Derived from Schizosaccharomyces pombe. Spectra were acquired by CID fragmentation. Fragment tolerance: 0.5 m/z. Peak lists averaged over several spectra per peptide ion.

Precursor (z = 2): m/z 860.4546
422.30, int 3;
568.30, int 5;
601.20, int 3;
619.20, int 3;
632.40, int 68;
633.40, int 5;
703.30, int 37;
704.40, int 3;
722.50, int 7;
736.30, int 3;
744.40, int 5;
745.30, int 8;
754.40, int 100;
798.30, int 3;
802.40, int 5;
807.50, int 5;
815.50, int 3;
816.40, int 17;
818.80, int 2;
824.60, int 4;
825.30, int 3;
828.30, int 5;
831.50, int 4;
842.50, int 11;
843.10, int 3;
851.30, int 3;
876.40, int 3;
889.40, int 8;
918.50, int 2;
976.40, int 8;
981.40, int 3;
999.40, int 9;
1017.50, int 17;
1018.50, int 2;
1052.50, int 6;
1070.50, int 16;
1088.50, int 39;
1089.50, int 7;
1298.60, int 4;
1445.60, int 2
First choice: VLPSSM[Oxidation]LSSVAPLM[Oxidation]QK (near certain, 99%)
Modifications: oxidation on M6 and oxidation on M14 | Calculated monoisotopic mass: 1718.8947 Da | Cleavages seen: 8 of 15 | Protein match: Uncharacterized calcium-binding protein C800.10c (SPBC800.10c, Q9HGL2) | Protein's organism: Schizosaccharomyces pombe | Order not fixed by the main ion series: V1-L2, P3-L7, P12-L13, Q15-K16
Peaks accounted for: 754.40 y14^2 | 632.40 y5 | 1088.50 b11 | 703.30 y6 | 1017.50 b10 | 1070.50 b11-H2O | 999.40 b10-H2O | 745.30 y14-H2O^2 | 976.40 y9 | 889.40 y8 | 802.40 y7 | 744.40 b7 | 633.40 y5 M+1 | 1298.60 b13 | 831.50 b8 | 422.30 y3 | 851.30 parent-H2O^2 | 704.40 y6 M+1 | 1018.50 b10 M+1 | 1445.60 b14 | 918.50 b9